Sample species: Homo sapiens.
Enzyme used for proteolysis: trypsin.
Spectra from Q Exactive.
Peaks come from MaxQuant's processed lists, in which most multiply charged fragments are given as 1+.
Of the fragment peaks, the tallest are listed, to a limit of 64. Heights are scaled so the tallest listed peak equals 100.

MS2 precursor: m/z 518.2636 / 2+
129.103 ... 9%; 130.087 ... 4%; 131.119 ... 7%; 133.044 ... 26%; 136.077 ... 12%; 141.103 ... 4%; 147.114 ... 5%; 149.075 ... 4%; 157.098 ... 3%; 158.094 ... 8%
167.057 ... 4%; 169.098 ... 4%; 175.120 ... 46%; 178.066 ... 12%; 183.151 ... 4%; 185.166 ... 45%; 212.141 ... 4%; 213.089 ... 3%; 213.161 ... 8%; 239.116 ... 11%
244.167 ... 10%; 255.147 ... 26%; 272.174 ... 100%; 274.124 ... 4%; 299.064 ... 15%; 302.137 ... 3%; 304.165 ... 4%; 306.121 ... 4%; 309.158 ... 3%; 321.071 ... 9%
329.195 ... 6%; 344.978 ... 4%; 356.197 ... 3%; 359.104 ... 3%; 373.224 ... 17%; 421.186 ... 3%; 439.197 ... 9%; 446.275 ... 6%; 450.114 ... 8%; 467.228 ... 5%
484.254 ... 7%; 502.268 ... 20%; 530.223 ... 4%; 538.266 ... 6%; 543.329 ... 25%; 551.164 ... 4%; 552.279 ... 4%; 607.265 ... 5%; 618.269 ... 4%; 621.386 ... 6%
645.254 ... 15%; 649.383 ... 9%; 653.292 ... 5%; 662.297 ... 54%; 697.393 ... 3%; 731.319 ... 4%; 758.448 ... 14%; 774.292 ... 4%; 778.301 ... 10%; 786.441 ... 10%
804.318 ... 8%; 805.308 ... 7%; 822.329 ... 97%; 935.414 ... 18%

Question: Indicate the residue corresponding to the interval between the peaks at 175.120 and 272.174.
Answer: It works out to 97.054, which fits proline (P) (residue mass 97.053).

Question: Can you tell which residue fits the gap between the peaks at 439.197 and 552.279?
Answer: With a residue mass of 113.084, leucine or isoleucine (L/I) matches the gap of 113.082.

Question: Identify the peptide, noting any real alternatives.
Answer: HTEAIPDPR
Confidence: confident

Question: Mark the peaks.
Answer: {"272.174": "y2", "175.120": "y1", "255.147": "y2-NH3", "239.116": "b2", "439.197": "b4", "158.094": "y1-NH3", "484.254": "y4", "467.228": "y4-NH3", "552.279": "b5", "302.137": "internal-TEA", "421.186": "b4-H2O"}

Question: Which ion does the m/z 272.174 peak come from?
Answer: The ion y2 accounts for m/z 272.174: the last 2 residues (PR), charge 1+.

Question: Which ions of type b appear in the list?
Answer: b2, b4 and b5.

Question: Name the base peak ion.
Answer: The ion observed at m/z 272.174 is y2. It represents the last 2 residues (PR), charge 1+.

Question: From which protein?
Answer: Sarcoplasmic/endoplasmic reticulum calcium ATPase 3 (ATP2A3, Q93084), residues 190 to 198.